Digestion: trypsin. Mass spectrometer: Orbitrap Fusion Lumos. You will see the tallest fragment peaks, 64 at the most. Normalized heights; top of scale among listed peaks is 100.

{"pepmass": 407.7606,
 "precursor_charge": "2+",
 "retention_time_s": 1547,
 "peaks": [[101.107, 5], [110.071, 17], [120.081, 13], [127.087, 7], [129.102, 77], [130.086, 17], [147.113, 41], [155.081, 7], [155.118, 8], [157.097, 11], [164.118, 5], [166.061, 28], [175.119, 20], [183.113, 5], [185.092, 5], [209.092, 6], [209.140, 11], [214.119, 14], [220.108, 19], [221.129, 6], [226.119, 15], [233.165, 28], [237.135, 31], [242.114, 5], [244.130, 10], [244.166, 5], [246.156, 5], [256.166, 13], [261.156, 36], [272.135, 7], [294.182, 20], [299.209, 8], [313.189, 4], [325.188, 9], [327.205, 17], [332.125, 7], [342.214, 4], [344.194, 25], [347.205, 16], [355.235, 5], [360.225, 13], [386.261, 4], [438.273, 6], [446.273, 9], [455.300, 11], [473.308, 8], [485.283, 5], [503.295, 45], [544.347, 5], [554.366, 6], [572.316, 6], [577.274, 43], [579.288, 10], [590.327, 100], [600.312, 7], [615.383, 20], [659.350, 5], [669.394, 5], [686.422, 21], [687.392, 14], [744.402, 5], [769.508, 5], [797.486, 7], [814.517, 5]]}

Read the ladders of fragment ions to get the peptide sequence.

At charge 2+, a precursor m/z of 407.7606 gives a neutral mass of 813.507 Da.

Here is the y series, read from the C-terminus and starting from water plus a proton (19.018):
y1 147.113: +128.095 = K
y2 261.156: +114.043 = N
y3 360.225: +99.069 = V
y4 473.308: +113.083 = L/I
y5 544.347: +71.039 = A
y6 615.383: +71.036 = A
y7 686.422: +71.039 = A
Interval from the last y ion to the full peptide (MH+): 128.09 = K

Take a proton (1.007) as the start and read the b series from the N-terminus:
b? 342.214: +341.207 = a gap that this step does not resolve
b? 455.300: +113.086 = L/I
b? 554.366: +99.066 = V
Step from the final b ion to the whole peptide (MH+ - H2O): 242.14 = possibly E + L/I, or K + N (order not shown)

The peptide that matches is KAAALVNK, with a calculated mass of 813.507 Da. These steps cannot tell L from I.

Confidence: 99%
Fragment ions:
m/z 147.11: y1
m/z 261.16: y2
m/z 360.23: y3
m/z 473.31: y4
m/z 544.35: y5
m/z 615.38: y6
m/z 686.42: y7
m/z 342.21: b4
m/z 455.30: b5
m/z 554.37: b6
m/z 129.10: y1-H2O
m/z 130.09: y1-NH3
m/z 244.13: y2-NH3
m/z 669.39: y7-NH3
m/z 183.11: b2-NH3
m/z 325.19: b4-NH3
m/z 438.27: b5-NH3
m/z 101.11: a1
m/z 814.52: precursor
m/z 214.12: int(AAA)
m/z 256.17: int(AAL)
m/z 327.21: int(LVN)
m/z 355.24: int(AALV)